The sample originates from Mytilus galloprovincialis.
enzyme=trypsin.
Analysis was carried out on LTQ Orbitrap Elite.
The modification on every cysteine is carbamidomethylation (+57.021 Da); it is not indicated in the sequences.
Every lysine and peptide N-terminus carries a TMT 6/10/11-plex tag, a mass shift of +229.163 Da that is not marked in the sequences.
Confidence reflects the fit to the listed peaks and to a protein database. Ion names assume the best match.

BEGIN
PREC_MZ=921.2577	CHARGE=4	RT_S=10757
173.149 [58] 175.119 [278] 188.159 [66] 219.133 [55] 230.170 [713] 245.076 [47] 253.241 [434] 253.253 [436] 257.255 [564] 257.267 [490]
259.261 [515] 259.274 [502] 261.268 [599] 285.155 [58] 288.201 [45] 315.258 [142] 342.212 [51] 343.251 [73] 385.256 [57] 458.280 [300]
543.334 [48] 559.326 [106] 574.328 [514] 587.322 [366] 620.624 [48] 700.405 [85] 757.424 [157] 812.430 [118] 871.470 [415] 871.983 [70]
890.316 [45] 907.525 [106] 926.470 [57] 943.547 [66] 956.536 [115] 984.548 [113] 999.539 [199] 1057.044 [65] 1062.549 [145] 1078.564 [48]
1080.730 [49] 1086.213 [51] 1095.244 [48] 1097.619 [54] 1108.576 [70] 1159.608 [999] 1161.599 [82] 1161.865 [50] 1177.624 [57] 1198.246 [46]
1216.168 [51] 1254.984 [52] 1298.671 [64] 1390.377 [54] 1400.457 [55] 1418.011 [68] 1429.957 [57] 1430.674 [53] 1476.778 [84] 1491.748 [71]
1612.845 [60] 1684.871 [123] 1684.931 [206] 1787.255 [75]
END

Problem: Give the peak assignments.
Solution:
175.12  y1 +R
288.20  y2 +I
574.33  y5 +SQA
1062.55  y9
1159.61  y10 +P
999.54  y18^2
1057.04  y19^2 +D
1612.85  y27^2
343.25  b1 +I
458.28  b2 +D
587.32  b3 +E
700.41  b4 +I
757.42  b5 +G
871.47  b6 +N
984.55  b7 +I
1097.62  b8 +L
1684.93  b11 +KDD
956.54  b14^2 +GVA
1108.58  b26^3
342.21  y3-NH3
1298.67  y11-NH3
315.26  a1
559.33  a3
245.08  int DE
285.16  int IGN
230.17  tag ion

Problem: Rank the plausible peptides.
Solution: {"IDEIGNILKDDGVAVENIRPPYLDSQAIR": "almost certain, 99%"}